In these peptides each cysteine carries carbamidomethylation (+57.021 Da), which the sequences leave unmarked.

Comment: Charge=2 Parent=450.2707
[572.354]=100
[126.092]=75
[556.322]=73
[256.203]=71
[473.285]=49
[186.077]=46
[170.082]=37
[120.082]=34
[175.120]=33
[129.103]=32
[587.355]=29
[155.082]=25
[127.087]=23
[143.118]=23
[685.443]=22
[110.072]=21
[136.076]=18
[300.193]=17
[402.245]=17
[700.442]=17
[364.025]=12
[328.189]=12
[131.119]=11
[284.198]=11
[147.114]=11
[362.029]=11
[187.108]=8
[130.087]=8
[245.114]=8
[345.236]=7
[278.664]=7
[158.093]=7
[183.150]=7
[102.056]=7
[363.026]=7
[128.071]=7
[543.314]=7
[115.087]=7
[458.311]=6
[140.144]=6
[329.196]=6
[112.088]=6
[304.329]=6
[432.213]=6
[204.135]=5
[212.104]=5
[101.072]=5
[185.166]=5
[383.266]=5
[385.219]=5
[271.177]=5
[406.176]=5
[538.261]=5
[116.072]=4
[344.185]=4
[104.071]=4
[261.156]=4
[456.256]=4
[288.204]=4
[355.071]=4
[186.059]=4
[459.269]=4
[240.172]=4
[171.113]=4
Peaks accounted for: y1 (175.120), y2 (288.204), y4 (402.245), y5 (473.285), y6 (572.354), y7 (685.443), b2 (328.189), y1-NH3 (158.093), y2-NH3 (271.177), y4-NH3 (385.219), y5-NH3 (456.256), a1 (187.108), a2 (300.193), internal LVA (284.198), R-NH3 immonium (112.088)
Best match: K(+86.00)LVAGGLR
Assignment confidence: 99%
Lower-ranked matches: none in contention
Formula: C39H70N12O12
Monoisotopic mass: 898.5236 Da
Intensity explained: 29%
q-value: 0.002
Neutral mass: 898.527 Da

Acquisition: The sample is from Zea mays. Conditions of this sample: strain: Qingnong-11; material: young leaves; time: four-leaf stage; setting: greenhouse, 25 °C; extract: anti-malonyllysine antibody enrichment of tryptic peptides. Protein digestion was performed with trypsin. Fragmentation by HCD; spectra measured on Q Exactive Plus.